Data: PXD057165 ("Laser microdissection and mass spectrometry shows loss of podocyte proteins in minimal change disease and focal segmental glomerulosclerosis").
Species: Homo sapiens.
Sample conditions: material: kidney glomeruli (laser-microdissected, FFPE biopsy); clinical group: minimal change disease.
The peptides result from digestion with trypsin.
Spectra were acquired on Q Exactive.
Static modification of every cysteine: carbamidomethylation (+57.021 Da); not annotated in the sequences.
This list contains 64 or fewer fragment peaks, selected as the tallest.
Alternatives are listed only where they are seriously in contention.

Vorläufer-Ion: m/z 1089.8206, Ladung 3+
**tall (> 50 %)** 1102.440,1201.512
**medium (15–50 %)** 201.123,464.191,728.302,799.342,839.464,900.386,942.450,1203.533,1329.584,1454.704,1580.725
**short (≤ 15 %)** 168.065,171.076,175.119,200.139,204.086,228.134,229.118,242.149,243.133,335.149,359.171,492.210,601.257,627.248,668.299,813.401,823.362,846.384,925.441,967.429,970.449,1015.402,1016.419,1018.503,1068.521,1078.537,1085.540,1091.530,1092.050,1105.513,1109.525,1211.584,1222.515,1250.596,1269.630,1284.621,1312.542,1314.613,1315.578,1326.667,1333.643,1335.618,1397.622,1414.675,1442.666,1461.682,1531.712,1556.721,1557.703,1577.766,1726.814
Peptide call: FAASDPSQYDASINLMNLQVSDTATYECR (99%)
Mods: only the fixed ones
Molecular formula: C138H211N37O51S2
Monoisotopic mass: 3266.4496 Da
Precursor error: -2.9 ppm
Intensity explained: 56%
Cleavages seen: 16 of 28
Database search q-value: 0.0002
Protein: V-set and immunoglobulin domain-containing protein 8 (VSIG8, P0DPA2)
Location: 99-127
Species: Homo sapiens
Neutral mass: 3266.440 Da
Stretches of unproven order: F1-D5, P6-Y9, D10-L15
What each peak is:
175.119 → y1
200.139 → internal-IN-CO
201.123 → internal-SI
228.134 → internal-IN
242.149 → internal-LQ
335.149 → y2
359.171 → b4-H2O
464.191 → y3
492.210 → b5
601.257 → y10^2
627.248 → y4
728.302 → y5
799.342 → y6
900.386 → y7
967.429 → b9
1015.402 → y8
1102.440 → y9
1201.512 → y10
1222.515 → b12-H2O
1312.542 → y11-NH3
1329.584 → y11
1442.666 → y12
1556.721 → y13
1580.725 → b15